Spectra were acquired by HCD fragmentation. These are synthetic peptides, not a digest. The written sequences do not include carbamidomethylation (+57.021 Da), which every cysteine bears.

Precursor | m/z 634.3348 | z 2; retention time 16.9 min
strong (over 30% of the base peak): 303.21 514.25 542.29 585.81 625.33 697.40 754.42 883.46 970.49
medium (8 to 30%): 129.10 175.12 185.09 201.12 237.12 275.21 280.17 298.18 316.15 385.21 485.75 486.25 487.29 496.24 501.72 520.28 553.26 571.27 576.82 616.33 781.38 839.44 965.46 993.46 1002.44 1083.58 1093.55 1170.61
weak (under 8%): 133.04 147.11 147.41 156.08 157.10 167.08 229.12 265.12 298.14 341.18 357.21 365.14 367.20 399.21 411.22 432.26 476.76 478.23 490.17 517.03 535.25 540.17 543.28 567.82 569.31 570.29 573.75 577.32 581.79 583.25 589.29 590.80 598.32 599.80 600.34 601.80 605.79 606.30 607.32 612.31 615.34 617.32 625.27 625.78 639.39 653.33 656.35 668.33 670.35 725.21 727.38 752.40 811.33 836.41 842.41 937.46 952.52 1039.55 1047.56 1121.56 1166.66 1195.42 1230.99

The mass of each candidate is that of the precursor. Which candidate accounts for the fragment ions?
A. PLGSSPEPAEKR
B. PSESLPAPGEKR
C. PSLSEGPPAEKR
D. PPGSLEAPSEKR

Answer: C
For the b and y ions, the match counts are 10 for A, 13 for B, 22 for C and 8 for D.

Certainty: 99%
Ion assignments:
625.33  parent-H2O(2+)
754.42  y7
697.40  y6
970.49  y9
585.81  y11(2+)
542.29  y10(2+)
883.46  y8
303.21  y2
514.25  b5
280.17  b3-H2O
965.46  b10
298.18  b3
185.09  b2
496.24  b5-H2O
385.21  b4
1083.58  y10
571.27  b6
553.26  b6-H2O
1170.61  y11
175.12  y1
201.12  int SL
486.25  a5
1093.55  b11
485.75  y9(2+)
600.34  y5
367.20  b4-H2O
167.08  b2-H2O
298.14  int PAE
157.10  a2
432.26  y3
836.41  b9
357.21  a4
543.28  a6
668.33  b7
937.46  a10